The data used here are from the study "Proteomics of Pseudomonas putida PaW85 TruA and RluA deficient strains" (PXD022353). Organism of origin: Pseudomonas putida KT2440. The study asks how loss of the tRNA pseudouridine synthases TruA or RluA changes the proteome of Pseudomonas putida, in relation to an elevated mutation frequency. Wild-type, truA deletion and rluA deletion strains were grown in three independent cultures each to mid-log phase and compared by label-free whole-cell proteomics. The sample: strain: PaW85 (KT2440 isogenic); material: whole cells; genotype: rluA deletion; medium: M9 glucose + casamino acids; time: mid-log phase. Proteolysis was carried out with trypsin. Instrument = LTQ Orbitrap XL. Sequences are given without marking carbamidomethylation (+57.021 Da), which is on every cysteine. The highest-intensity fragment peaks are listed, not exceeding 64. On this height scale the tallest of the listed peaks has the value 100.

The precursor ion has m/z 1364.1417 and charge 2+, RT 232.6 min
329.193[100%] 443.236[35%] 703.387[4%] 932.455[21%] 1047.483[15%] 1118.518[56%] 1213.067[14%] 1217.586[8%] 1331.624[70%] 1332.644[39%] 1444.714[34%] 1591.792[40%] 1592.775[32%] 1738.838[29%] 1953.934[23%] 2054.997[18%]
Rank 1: TSDPNSATSQFFINVADNDFLNPGR (50%); or TSNPNSATSQFFINVADNDFLNPGR at M+1 (40%)
Another sequence also explains some of the peaks.
Precursor neutral mass: 2726.269 Da
Assignments (best match): y3 329.193, y4 443.236, y6 703.387, y8 932.455, y9 1047.483, y10 1118.518, y11 1217.586, y12 1331.624, y13 1444.714, y14 1591.792, y15 1738.838, y17 1953.934, y18 2054.997